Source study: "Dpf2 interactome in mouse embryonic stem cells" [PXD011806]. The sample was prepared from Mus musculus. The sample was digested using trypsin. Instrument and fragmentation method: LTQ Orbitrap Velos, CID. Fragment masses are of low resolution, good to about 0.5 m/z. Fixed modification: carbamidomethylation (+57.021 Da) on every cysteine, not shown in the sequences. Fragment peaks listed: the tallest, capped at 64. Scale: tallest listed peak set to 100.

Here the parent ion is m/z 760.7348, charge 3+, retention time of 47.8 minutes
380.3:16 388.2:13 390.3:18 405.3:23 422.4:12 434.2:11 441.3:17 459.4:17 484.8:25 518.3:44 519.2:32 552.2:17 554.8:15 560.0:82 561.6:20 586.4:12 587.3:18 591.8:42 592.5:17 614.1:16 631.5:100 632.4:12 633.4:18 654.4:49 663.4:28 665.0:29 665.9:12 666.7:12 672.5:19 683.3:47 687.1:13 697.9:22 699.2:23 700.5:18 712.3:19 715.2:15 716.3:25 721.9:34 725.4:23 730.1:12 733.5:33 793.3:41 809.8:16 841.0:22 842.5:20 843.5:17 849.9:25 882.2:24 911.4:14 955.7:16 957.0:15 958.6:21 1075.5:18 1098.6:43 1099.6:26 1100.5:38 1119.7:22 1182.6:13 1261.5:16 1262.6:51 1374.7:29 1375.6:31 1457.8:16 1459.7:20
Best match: [+27.9949]-LDLAGRDLTDYLM[+15.9949]KILTER, 85%
Theoretical neutral mass: 2279.1831 Da | Mass error: -0.2 ppm | Explained intensity: 31% | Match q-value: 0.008 | Observed mass: 2279.183 Da | Residues the ladder does not order: L1-A4, G5-R6, D7-D10, K14-I15, T17-R19
What each peak is:
380.3 16 y6^2
388.2 13 y3-NH3
390.3 18 ?
405.3 23 y3
422.4 12 ?
434.2 11 ?
441.3 17 b4
459.4 17 ?
484.8 25 ?
518.3 44 y4
519.2 32 ?
552.2 17 ?
554.8 15 ?
560.0 82 ?
561.6 20 ?
586.4 12 ?
587.3 18 ?
591.8 42 y9^2
592.5 17 ?
614.1 16 ?
631.5 100 b11^2 or y5
632.4 12 ?
633.4 18 ?
654.4 49 b6
663.4 28 ?
665.0 29 ?
665.9 12 ?
666.7 12 ?
672.5 19 ?
683.3 47 ?
687.1 13 ?
697.9 22 ?
699.2 23 ?
700.5 18 ?
712.3 19 ?
715.2 15 ?
716.3 25 ?
721.9 34 ?
725.4 23 ?
730.1 12 ?
733.5 33 ?
793.3 41 ?
809.8 16 ?
841.0 22 ?
842.5 20 ?
843.5 17 ?
849.9 25 ?
882.2 24 b15^2
911.4 14 ?
955.7 16 ?
957.0 15 ?
958.6 21 ?
1075.5 18 ?
1098.6 43 b10
1099.6 26 b10 M+1
1100.5 38 ?
1119.7 22 ?
1182.6 13 y9
1261.5 16 b11
1262.6 51 ?
1374.7 29 b12
1375.6 31 b12 M+1
1457.8 16 ?
1459.7 20 ?